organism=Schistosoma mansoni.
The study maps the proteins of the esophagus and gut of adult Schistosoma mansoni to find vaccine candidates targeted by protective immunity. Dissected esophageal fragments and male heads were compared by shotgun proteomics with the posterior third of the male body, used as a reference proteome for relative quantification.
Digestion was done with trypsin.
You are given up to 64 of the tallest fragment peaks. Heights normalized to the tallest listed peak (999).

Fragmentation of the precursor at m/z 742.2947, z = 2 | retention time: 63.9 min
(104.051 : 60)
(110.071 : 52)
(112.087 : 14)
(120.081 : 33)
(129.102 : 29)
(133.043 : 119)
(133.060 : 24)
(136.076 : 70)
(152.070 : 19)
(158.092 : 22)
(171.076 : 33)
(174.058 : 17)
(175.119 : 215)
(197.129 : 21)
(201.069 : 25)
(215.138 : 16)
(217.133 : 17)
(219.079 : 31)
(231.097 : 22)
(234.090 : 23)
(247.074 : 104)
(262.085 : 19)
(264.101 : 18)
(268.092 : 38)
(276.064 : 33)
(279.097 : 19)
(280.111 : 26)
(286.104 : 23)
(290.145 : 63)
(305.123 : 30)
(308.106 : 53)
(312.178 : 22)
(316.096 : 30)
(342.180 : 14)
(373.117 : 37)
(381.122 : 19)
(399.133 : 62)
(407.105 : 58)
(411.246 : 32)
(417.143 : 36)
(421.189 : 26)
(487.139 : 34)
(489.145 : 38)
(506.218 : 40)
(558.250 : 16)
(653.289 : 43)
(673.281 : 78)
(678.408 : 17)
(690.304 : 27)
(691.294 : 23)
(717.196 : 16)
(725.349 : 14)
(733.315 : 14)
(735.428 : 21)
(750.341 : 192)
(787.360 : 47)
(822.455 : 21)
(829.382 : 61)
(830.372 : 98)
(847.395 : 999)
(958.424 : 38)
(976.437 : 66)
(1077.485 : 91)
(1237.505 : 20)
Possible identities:
  MDC[+57.0215]TEPPFSEDR (0.99)
Chemical formula: C60H90N16O24S2
Share of listed intensity explained: 71%
Bonds covered: 9 of 11
Peak annotations: 104.051 M immonium, 112.087 R-NH3 immonium, 120.081 F immonium, 133.043 C(cam) immonium, 158.092 y1-NH3, 175.119 y1, 219.079 a2, 231.097 internal TE, 234.090 internal C[+57.0215]T-CO, 247.074 b2, 262.085 internal C[+57.0215]T, 276.064 internal DC[+57.0215], 290.145 y2, 342.180 internal PPF, 407.105 b3, 506.218 y4, 653.289 y5, 673.281 internal PPFSED, 733.315 y6-NH3, 750.341 y6, 829.382 y7-H2O, 830.372 y7-NH3, 847.395 y7, 958.424 y8-H2O, 976.437 y8, 1077.485 y9, 1237.505 y10